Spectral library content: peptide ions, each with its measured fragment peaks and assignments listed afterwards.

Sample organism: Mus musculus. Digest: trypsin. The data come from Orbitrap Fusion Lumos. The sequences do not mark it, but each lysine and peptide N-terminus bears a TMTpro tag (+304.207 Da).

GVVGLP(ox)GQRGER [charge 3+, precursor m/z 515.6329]
112.087 3 immonium R-17
143.118 2
157.108 2 y1-18
175.119 30 y1
230.170 3
233.180 3
272.173 3
278.193 2
299.135 2 P(ox)GQ internal
300.168 2
361.183 10 y3
362.236 6 b1
387.198 2
413.215 2
433.309 6 a2
461.305 27 b2
484.280 3
500.258 2 y4-17
542.346 2
560.373 10 b3
617.394 60 b4
624.274 2
628.317 2 y5-17
641.300 5 P(ox)GQRGE internal
659.311 8
685.340 8 y6-17
692.377 35
702.364 2 y6
702.483 8 a5
730.478 12 b5
738.355 2
755.380 13
773.390 8
780.376 2
781.361 8
797.403 2 y7-18
798.385 91 y7-17
815.412 35 y7
829.416 5
910.474 2
911.470 6 y8-17
925.485 5
928.491 8 y8
943.492 4
968.490 29 y9-17
985.517 15 y9
1024.556 4
1042.566 3
1067.558 15 y10-17
1084.583 13 y10
1166.627 2 y11-17
1183.655 3 y11
1209.635 2
1210.634 5
1223.647 3
1227.648 2
1228.646 4
1240.674 5
1312.710 4
1342.772 7
1366.728 10
1384.746 100
1412.743 5
1526.870 3
Conf.: 90%

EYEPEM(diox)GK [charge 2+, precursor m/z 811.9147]
173.149 3
175.118 3
227.101 2 EP internal
230.169 25
232.176 5
248.193 2
275.161 1
305.213 18 cleaved tag
323.225 2
388.286 6
390.131 2 PEM(diox) internal
406.260 9 a1
434.255 43 b1
449.236 2 y5^2
451.318 8 y1
508.340 13 y2
569.323 7 a2
593.258 4
597.318 26 b2
665.293 2
668.301 5
671.369 18 y3
698.366 17 a3
724.325 2
726.360 65 b3
736.326 6
740.340 5
742.346 11
780.362 2
800.412 5 y4
823.415 3 b4
853.374 2
879.458 2 y5-18
897.463 100 y5
952.453 10 b5
960.400 1
1008.495 6 y6-18
1026.504 13 y6
1029.429 2
1034.449 3
1115.483 8 b6
1158.475 2
1172.513 4 b7
1189.567 23 y7
1191.522 2
1239.524 1
1300.588 3
1312.593 2
1314.586 2
1318.453 1
1318.608 9
1390.635 3
1393.652 12
1402.595 2
1410.192 2
1436.668 2
1444.669 5
1447.677 3
1449.683 5
1461.680 21
1462.682 49
1465.692 34
1495.688 2
1604.804 6
Conf.: 90%

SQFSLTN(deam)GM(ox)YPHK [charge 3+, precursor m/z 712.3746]
110.071 4 immonium H
113.059 6
136.075 12 immonium Y
159.106 4
178.297 4
207.123 7 PH-28 internal
230.169 11
232.177 4
235.118 8 PH internal
305.213 10 cleaved tag
320.091 4 N(deam)GM(ox) internal
323.224 4
334.213 4
377.706 6
388.287 8
392.245 8 b1
450.318 5
451.318 52 y1
451.352 4
484.771 6
520.304 11 b2
526.778 11 y6^2
564.403 4
579.377 4
584.291 7 y7^2
588.377 57 y2
598.363 4
602.818 4
639.377 7 a3
641.409 7
667.372 14 b3
685.430 100 y3
703.930 6
706.704 5 parent-17^3
732.417 4
736.392 7 b4-18
754.402 24 b4
839.493 5 a5
848.491 9 y4
854.416 5
867.487 24 b5
931.523 4 y5-64
950.526 6 b6-18
968.535 19 b6
981.992 4
987.999 4
988.551 12 y6-64
1083.561 16 b7
1103.578 13 y7-64
1140.578 9 b8
1167.571 6 y7
1204.622 6 y8-64
1223.623 6 b9-64
1262.727 6
1266.748 6
1269.609 7 b9-18
1287.614 4 b9
1359.751 4
1386.678 7 b10-64
1423.868 85
1910.969 8
1978.991 9
2053.094 4
2071.104 20
Conf.: 99%